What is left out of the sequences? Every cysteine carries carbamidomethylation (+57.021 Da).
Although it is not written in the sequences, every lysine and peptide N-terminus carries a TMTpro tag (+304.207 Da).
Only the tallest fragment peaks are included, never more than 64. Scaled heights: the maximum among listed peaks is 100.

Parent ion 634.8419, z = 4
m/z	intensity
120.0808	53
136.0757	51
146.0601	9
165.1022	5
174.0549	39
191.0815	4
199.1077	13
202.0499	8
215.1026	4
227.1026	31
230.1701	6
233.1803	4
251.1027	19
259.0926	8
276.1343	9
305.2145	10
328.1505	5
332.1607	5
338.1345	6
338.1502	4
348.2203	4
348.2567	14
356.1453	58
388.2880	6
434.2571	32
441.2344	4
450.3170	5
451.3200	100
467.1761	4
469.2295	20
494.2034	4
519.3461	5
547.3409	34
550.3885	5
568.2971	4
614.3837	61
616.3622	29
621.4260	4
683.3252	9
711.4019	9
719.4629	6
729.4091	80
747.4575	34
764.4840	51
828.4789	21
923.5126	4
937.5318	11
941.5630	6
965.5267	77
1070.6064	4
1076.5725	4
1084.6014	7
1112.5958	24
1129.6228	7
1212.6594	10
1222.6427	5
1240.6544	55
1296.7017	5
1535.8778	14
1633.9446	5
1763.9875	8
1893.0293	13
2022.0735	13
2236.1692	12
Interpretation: EISLW(+31.99)FQPEELVDYK
Reliability: 90%
PTMs: dioxidation on W5
Error: -0.4 ppm
Explained intensity: 76%
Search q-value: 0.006
Source protein: Nucleoside diphosphate kinase A (Nme1, Q05982)
Organism: Rattus norvegicus
Fragment annotation:
120.0808	imm. F
136.0757	imm. Y
199.1077	int PE-CO
215.1026	int VD
227.1026	int PE
259.0926	int EE
276.1343	int FQ
305.2145	tag ion
332.1607	int LW(+31.99)
338.1345	int PEE-H2O
356.1453	int PEE
434.2571	b1
451.3200	y1
469.2295	int PEEL
494.2034	int W(+31.99)FQ
519.3461	a2
547.3409	b2
568.2971	int PEELV
614.3837	y2
616.3622	b3-H2O
683.3252	int PEELVD
711.4019	y3-H2O
719.4629	a4
729.4091	y3
747.4575	b4
828.4789	y4
937.5318	a5
941.5630	y5
965.5267	b5
1070.6064	y6
1084.6014	a6
1112.5958	b6
1212.6594	a7
1222.6427	b7-H2O
1240.6544	b7
1296.7017	y8

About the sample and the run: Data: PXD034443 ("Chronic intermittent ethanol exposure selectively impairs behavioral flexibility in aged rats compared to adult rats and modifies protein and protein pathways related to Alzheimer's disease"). Derived from Rattus norvegicus. Experimental condition: material: hippocampus; time: aged (70 weeks old at start); tmt mix: ethanol gavage and water gavage rats; fraction: 4. The proteins had been digested by trypsin. MS used: Q Exactive HF.